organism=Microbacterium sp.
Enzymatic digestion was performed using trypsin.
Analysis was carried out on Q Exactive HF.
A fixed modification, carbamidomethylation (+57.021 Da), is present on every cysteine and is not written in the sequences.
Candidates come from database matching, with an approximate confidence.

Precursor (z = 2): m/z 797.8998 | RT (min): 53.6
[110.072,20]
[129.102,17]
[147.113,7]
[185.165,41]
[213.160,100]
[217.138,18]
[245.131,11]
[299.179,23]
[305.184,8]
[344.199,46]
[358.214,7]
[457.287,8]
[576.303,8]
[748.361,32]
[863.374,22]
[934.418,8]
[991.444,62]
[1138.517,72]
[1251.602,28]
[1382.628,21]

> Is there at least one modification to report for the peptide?
Negative.

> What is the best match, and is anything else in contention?
VLMLFGADGDRDASK
Certainty: 0.99

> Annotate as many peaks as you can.
y1-H2O at 129.102 | y1 at 147.113 | a2 at 185.165 | b2 at 213.160 | int LM-CO at 217.138 | int LM at 245.131 | y3 at 305.184 | b3 at 344.199 | int LML at 358.214 | b4 at 457.287 | y5 at 576.303 | y7 at 748.361 | y8 at 863.374 | y9 at 934.418 | y10 at 991.444 | y11 at 1138.517 | y12 at 1251.602 | y13 at 1382.628

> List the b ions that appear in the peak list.
b2, b3 and b4.

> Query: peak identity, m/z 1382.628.
The ion y13 accounts for m/z 1382.628: the last 13 residues (MLFGADGDRDASK), charge 1+.